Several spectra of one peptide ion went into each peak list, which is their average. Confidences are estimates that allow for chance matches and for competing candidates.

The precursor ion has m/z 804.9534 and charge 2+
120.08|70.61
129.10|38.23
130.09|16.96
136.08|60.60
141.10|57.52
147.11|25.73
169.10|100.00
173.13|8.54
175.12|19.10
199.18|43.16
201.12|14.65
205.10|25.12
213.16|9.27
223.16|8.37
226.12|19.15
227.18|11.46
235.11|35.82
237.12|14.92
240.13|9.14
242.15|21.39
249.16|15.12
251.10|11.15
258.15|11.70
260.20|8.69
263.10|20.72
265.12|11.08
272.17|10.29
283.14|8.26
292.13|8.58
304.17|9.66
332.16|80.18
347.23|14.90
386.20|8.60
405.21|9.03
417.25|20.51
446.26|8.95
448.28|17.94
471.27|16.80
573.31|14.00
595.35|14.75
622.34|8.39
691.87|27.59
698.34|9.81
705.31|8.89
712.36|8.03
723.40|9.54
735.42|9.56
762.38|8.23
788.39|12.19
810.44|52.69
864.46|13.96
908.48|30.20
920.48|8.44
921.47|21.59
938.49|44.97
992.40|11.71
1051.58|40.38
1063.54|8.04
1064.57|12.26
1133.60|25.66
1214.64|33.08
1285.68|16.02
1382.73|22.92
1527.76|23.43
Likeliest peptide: LIPAYLQSQFTSLK 0.99
Calculated monoisotopic mass: 1607.8923 Da
Explained intensity: 67%
Bonds covered: 12 of 13
What each peak is: 147.11 is y1, 260.20 is y2, 347.23 is y3, 448.28 is y4, 595.35 is y5, 723.40 is y6, 810.44 is y7, 938.49 is y8, 1051.58 is y9, 1214.64 is y10, 1285.68 is y11, 1382.73 is y12, 691.87 is y12^2, 227.18 is b2, 129.10 is y1-H2O, 130.09 is y1-NH3, 920.48 is y8-H2O, 921.47 is y8-NH3, 199.18 is a2, 141.10 is internal-PA-CO, 169.10 is internal-PA, 173.13 is internal-SL-CO, 201.12 is internal-SL, 235.11 is internal-AY, 242.15 is internal-LQ, 332.16 is internal-PAY, 405.21 is internal-YLQ, 573.31 is internal-PAYLQ, 120.08 is imm F, 136.08 is imm Y

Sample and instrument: This one is from Escherichia coli. Which fragmentation method? HCD.